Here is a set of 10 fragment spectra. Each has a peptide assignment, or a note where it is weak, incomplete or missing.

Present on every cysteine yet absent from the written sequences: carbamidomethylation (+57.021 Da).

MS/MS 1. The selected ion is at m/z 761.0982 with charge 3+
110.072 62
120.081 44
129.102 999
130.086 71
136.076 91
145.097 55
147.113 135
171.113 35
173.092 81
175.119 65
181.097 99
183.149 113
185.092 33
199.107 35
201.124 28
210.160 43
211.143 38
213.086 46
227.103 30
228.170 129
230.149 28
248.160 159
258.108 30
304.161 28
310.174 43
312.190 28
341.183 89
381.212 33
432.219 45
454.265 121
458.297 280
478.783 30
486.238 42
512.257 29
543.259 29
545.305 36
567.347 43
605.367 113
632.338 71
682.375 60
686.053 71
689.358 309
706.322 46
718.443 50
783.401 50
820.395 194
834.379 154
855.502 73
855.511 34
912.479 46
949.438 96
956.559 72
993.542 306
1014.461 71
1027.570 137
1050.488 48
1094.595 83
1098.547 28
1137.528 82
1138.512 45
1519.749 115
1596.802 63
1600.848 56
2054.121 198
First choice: KVPDKLLDETSVTHLFPITK
ID confidence: very likely
Not ruled out: none
Explained peaks: y1-H2O (129.102), y4 (458.297), y18 (2054.121), y2 (248.160), y18²⁺ (1027.570), y1 (147.113), b2 (228.170), internal PDKL (454.265), y5 (605.367), internal PDK (341.183), y8 (956.559), y1-NH3 (130.086), imm H (110.072), internal PDKLLD (682.375), y14 (1600.848), y6 (718.443), imm F (120.081), b2-H2O (210.160), internal PDKLL (567.347), b2-NH3 (211.143), y7 (855.511), y8²⁺ (478.783), y2-H2O (230.149), internal PIT (312.190)

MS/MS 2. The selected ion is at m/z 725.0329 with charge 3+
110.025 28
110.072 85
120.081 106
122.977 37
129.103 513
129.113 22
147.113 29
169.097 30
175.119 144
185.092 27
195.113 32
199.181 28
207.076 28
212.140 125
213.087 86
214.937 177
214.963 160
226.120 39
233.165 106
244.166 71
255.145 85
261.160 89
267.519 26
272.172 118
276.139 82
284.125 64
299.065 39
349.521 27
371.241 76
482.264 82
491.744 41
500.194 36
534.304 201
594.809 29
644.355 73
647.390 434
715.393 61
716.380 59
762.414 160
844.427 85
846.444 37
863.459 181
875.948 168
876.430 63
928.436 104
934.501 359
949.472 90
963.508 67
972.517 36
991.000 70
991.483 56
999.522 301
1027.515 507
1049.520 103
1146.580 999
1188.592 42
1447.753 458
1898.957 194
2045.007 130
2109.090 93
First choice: KM[Oxidation]FPDRHVPDATDIYVPR
ID confidence: near certain
Not ruled out: none
Explained peaks: y10 (1146.580), b8 (1027.515), y5 (647.390), y8 (934.501), a8 (999.522), y4 (534.304), y7 (863.459), y15²⁺ (875.948), y6 (762.414), y1 (175.119), y17 (2045.007), b2-CH4SO (212.140), y2 (272.172), imm F (120.081), y9 (1049.520), internal PD (213.087), imm H (110.072), y2-NH3 (255.145), b2 (276.139), y3 (371.241), internal PDA (284.125), b17-NH3²⁺ (991.483), y7-NH3 (846.444), internal PD-CO (185.092), imm R (129.113)

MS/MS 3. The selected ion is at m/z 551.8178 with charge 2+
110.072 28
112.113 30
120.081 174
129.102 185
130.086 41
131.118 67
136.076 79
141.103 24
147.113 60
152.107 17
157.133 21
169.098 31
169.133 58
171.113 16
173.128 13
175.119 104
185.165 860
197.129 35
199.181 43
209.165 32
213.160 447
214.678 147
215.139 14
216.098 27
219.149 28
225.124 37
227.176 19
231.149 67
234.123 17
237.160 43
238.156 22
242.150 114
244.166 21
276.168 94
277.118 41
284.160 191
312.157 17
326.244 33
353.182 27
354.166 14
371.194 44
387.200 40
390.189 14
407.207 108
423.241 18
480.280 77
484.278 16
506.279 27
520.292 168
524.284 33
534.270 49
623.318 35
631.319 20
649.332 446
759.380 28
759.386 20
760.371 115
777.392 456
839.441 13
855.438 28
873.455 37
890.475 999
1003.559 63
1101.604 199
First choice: VILQELMTR
ID confidence: near certain
Not ruled out: none
Explained peaks: y7 (890.475), a2 (185.165), y6 (777.392), b2 (213.160), y5 (649.332), y4 (520.292), y6-NH3 (760.371), internal LQ (242.150), y3 (407.207), y1 (175.119), y2 (276.168), y8 (1003.559), internal LQE (371.194), internal IL-CO (199.181), y7-NH3 (873.455), b3 (326.244), y6-H2O (759.380), internal LQE-H2O (353.182), y5-H2O (631.319), internal IL (227.176), internal ILQE (484.278)

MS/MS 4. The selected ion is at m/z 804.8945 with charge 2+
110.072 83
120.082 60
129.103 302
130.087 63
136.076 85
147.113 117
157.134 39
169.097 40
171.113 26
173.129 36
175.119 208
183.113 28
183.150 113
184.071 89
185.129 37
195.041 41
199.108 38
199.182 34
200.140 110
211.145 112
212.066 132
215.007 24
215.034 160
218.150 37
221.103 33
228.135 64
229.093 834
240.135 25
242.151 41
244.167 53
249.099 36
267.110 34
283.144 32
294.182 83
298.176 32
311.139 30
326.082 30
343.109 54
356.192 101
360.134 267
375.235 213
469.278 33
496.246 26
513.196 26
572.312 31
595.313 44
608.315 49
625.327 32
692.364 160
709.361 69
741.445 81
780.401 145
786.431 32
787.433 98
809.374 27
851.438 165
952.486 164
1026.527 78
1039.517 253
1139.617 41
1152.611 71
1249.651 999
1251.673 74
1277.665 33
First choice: NNMPLSTAATANFTR
ID confidence: near certain
Not ruled out: none
Explained peaks: y12 (1249.651), b2 (229.093), b3 (360.134), y10 (1039.517), y1 (175.119), y8 (851.438), y9 (952.486), y7 (780.401), b2-NH3 (212.066), internal PL-CO (183.150), internal PL (211.145), y11 (1152.611), y6 (709.361), imm F (120.082), b3-NH3 (343.109), y5 (608.315), internal PLS (298.176), y12²⁺ (625.327)

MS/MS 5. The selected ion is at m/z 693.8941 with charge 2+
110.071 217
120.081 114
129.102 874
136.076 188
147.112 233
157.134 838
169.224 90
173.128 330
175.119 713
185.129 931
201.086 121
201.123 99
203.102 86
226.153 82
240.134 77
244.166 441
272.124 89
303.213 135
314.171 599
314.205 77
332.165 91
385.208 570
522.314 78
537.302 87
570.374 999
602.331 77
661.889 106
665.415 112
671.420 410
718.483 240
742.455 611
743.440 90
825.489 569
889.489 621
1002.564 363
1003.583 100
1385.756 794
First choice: ALEALM[Oxidation]ATPGIKR
ID confidence: near certain
Not ruled out: none
Explained peaks: y5 (570.374), b2 (185.129), a2 (157.134), y1 (175.119), y8 (889.489), y7 (742.455), b3 (314.171), b4 (385.208), y8-CH4SO (825.489), y6 (671.420), y2 (303.213), internal EA (201.086), parent-CH4SO²⁺ (661.889), internal ALM[Oxidation] (332.165)

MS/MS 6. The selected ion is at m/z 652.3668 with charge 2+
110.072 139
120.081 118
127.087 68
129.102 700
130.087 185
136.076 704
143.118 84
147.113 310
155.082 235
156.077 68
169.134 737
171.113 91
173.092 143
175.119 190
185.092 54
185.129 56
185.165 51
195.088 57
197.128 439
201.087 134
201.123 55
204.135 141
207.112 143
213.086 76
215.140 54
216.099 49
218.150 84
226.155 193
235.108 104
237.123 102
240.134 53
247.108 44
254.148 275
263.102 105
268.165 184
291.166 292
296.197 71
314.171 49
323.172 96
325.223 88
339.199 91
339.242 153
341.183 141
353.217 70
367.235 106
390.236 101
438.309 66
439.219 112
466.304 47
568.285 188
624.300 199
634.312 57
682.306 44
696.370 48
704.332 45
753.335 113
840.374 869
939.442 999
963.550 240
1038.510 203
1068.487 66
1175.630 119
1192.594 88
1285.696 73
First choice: KPDPSIYITAAK
ID confidence: near certain
Not ruled out: none
Explained peaks: imm Y (136.076), y1-H2O (129.102), y1 (147.113), y9 (963.550), b2 (226.155), y1-NH3 (130.087), b3 (341.183), y11 (1175.630), y4 (390.236), b3-H2O (323.172), y2 (218.150), y2-NH3 (201.123)

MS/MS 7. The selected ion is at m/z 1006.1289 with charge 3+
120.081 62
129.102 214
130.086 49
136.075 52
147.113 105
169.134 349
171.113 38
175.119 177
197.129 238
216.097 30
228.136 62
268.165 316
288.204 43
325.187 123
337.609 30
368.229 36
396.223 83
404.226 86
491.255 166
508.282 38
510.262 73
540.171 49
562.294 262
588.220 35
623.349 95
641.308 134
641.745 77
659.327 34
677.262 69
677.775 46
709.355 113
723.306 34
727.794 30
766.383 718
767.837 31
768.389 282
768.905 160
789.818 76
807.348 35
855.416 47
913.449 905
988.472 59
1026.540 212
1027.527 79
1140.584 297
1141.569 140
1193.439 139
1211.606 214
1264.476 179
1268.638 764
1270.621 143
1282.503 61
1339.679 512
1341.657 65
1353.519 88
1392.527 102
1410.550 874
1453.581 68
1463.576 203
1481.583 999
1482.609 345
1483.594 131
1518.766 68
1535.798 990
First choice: DDDGHGTHTSSTAAGAPVAGANLFGFASGTAR
ID confidence: near certain
Not ruled out: none
Explained peaks: b16 (1481.583), y16 (1535.798), y9 (913.449), b15 (1410.550), y13 (1268.638), y8 (766.383), y14 (1339.679), internal PV-CO (169.134), internal APV (268.165), y11 (1140.584), y16²⁺ (768.389), y6 (562.294), internal PV (197.129), y12 (1211.606), y10 (1026.540), b16-H2O (1463.576), b13-H2O (1264.476), y1 (175.119), y5 (491.255), b12-H2O (1193.439), internal GAPV (325.187), y7 (709.355), b15-H2O (1392.527), b14 (1353.519), y4 (404.226), internal PVAGA (396.223), b13²⁺ (641.745), b17²⁺ (789.818), b14²⁺ (677.262), y16-NH3 (1518.766), internal NL (228.136), imm F (120.081), b13 (1282.503), b5 (540.171), internal VA (171.113), internal ASG (216.097)

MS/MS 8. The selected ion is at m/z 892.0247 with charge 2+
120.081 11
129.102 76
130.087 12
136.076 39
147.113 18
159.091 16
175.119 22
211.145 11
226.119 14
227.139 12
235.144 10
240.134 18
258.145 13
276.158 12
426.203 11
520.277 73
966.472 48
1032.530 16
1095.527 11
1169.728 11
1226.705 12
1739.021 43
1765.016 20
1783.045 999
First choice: TGGRIESILVSLPLTAR
ID confidence: toss-up
Not ruled out: none
Explained peaks: parent (1783.045), y1 (175.119), b12 (1226.705), y11 (1169.728)

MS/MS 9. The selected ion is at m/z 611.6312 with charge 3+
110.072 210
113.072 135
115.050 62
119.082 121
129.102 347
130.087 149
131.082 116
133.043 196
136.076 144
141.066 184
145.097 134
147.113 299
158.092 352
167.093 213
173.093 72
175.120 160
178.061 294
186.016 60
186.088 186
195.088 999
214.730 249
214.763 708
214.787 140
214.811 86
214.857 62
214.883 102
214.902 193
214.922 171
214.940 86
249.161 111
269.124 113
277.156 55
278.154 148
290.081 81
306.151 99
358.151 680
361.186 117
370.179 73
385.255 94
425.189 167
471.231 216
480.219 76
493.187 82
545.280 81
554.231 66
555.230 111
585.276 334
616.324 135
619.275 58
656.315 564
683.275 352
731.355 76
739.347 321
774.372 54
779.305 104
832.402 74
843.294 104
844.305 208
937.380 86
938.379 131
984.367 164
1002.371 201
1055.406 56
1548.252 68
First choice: NATLTNEKETDACPIR
ID confidence: very likely
Not ruled out: none
Explained peaks: a2 (158.092), imm C(cam) (133.043), b2 (186.088), y1 (175.120), y5 (616.324), b3-H2O (269.124), y3 (385.255), y4 (545.280), y6 (731.355), y7 (832.402)

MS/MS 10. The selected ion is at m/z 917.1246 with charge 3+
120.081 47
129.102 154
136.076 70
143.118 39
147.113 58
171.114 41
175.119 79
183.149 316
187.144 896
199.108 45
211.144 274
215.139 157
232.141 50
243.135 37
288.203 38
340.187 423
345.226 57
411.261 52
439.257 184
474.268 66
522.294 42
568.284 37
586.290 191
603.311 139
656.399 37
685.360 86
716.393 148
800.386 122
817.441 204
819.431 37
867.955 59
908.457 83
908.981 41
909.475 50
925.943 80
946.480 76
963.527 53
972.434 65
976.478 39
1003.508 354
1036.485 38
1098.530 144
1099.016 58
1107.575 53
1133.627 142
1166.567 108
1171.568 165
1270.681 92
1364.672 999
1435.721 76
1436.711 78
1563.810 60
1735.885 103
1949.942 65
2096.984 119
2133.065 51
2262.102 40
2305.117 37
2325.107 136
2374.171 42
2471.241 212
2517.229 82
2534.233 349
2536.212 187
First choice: TIPLEVM[Oxidation]VDGDKAPTYGETLEELGR
ID confidence: near certain
Not ruled out: none
Explained peaks: y12 (1364.672), a2 (187.144), internal PLE (340.187), y9 (1003.508), internal IP-CO (183.149), internal IP (211.144), y23-CH4SO (2471.241), y7 (817.441), y5-NH3 (586.290), internal PLEV (439.257), b2 (215.139), y6 (716.393), y20²⁺ (1098.530), y5 (603.311), y21 (2325.107), y19 (2096.984), y10 (1166.567), internal PLEVM[Oxidation]V (685.360), y23-H2O (2517.229), y17²⁺ (925.943), y1 (175.119), y13 (1435.721), y8 (946.480), imm Y (136.076), y4 (474.268), y18 (1949.942), y14 (1563.810), y3 (345.226), y2 (232.141), internal PT (199.108), y22-CH4SO (2374.171), internal LG (171.114), internal LG-CO (143.118), internal LE (243.135)

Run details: The biological material was derived from Brachypodium distachyon. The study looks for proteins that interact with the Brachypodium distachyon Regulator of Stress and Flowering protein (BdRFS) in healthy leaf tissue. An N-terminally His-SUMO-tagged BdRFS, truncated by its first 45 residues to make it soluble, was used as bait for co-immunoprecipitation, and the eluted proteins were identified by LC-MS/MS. enzyme=trypsin. Tandem mass spectra were obtained on Q Exactive HF. The peak lists were processed by MaxQuant, which moves fragments of known charge to their 1+ m/z.